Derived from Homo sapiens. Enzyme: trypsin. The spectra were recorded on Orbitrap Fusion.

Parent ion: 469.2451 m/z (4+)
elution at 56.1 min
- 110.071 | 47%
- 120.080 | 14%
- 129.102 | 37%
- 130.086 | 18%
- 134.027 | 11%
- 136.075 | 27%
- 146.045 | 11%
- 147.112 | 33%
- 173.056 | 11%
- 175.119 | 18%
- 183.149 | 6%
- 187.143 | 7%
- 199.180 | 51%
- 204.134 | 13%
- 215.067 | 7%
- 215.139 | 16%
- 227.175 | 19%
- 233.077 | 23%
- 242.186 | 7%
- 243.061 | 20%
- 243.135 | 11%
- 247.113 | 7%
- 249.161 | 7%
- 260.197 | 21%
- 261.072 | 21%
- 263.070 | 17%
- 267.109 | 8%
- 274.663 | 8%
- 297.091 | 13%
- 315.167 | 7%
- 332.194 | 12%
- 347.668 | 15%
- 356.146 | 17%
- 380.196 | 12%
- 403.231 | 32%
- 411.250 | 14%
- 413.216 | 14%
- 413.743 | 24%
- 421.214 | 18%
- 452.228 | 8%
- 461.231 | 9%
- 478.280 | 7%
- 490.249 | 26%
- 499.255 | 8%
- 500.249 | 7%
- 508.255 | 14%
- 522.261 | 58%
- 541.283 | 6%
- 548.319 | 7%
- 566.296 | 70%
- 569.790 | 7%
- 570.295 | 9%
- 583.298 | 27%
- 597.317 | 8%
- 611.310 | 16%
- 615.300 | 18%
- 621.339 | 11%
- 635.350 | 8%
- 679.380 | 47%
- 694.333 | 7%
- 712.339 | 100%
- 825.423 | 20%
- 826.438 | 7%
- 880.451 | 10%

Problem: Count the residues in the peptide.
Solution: 17 residues in total.

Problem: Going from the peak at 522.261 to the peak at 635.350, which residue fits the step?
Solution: The gap equals 113.089 and corresponds to leucine or isoleucine (L/I), which has a residue mass of 113.084.

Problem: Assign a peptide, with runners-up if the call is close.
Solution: IEHGALVHHSGTITC[+58.0055]LK
Probability correct: 99%
Not ruled out: n/a

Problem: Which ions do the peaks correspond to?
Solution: 147.112: y1, 260.197: y2, 421.214: y3, 522.261: y4, 635.350: y5, 880.451: y8, 243.135: b2, 380.196: b3, 508.255: b5, 621.339: b6, 541.283: b10^2, 569.790: b11^2, 129.102: y1-18, 130.086: y1-17, 242.186: y2-18, 500.249: y9-18^2, 490.249: b5-18, 611.310: b12-18^2, 215.139: a2, 461.231: internal VHHS, 110.071: imm. H, 570.295: b11^2 isotope